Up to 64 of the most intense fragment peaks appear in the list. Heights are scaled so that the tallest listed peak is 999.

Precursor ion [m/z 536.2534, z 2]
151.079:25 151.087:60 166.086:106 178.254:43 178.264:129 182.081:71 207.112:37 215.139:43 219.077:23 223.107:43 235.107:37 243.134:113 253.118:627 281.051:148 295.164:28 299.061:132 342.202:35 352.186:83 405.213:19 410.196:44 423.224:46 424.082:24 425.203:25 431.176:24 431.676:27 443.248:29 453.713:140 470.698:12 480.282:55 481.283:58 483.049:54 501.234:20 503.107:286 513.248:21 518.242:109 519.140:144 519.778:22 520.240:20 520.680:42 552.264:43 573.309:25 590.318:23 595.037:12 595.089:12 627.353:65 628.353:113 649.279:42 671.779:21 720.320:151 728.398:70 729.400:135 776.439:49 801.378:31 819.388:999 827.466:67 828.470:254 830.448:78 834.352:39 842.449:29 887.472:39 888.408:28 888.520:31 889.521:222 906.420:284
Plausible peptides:
  QEYVEAVSF	very high
Modifications: none; Formula: C49H70N10O17; Calculated mass: 1070.4920 Da; Precursor mass error: +0.2 ppm; Explained intensity: 43%; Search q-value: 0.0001; Taxon: Homo sapiens; Observed mass: 1070.492 Da; Order not shown by the fragments: Q1-V4
Peak identities: 166.086: y1; 253.118: y2; 352.186: y3; 423.224: y4; 552.264: y5; 520.240: b4; 649.279: b5; 720.320: b6; 819.388: b7; 906.420: b8; 235.107: y2-H2O; 405.213: y4-H2O; 801.378: b7-H2O; 888.408: b8-H2O
Another precursor seems to contribute: LEVTFGKLY (2+), giving 182.081: y1; 243.134: b2; 295.164: y2; 342.202: b3; 443.248: b4; 480.282: y4; 590.318: b5; 627.353: y5; 728.398: y6; 827.466: y7; 888.520: b8

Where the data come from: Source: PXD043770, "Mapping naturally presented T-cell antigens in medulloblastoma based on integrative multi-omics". This one is from Homo sapiens. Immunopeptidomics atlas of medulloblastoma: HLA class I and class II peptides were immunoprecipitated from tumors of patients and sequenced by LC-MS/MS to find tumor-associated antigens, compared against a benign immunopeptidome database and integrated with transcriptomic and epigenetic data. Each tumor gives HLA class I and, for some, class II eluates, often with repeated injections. Recorded for this sample: material: brain tumor tissue; clinical group: medulloblastoma; extract: HLA class I immunoprecipitation (W6/32). No protease step here; the peptides were measured undigested. Note that the data were acquired on Orbitrap Fusion Lumos with CID fragmentation.